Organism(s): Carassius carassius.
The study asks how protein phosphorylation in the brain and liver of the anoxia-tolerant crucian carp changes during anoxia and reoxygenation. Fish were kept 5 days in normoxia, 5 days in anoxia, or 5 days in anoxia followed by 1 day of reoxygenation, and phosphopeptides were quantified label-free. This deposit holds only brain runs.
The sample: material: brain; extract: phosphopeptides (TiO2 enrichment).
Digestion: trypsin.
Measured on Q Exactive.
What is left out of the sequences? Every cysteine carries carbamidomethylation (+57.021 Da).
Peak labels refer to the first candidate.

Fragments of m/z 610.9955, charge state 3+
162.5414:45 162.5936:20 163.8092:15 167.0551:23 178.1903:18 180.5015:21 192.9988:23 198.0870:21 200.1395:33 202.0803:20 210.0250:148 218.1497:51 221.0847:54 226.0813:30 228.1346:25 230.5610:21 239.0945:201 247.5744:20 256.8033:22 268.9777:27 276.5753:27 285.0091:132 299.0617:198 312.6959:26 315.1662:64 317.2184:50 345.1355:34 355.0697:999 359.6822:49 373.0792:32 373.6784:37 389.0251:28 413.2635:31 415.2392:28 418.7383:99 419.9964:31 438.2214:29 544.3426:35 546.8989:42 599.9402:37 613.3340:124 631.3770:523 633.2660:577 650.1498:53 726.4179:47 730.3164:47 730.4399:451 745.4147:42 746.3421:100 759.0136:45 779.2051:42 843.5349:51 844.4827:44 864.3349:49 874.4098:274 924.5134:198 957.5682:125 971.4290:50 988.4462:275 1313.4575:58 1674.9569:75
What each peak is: 633.2660 b5 | 631.3770 y6 | 730.4399 y7 | 988.4462 b8 | 874.4098 b7 | 957.5682 y9 | 746.3421 b6 | 315.1662 int SNL | 218.1497 y2 | 843.5349 y8 | 317.2184 y3 | 971.4290 b8-NH3 | 373.6784 b6^2 | 544.3426 y5 | 200.1395 y2-H2O | 413.2635 y8-H2O^2 | 228.1346 int NL | 202.0803 int SN
Candidates:
#1 MRTEDLQNLVSNLVAK | almost certain, 99%
PTMs: none; Molecular formula: C77H135N23O26S; Theoretical neutral mass: 1829.9669 Da; Error: -1.2 ppm; Intensity explained: 45%; Bonds covered: 9 of 15; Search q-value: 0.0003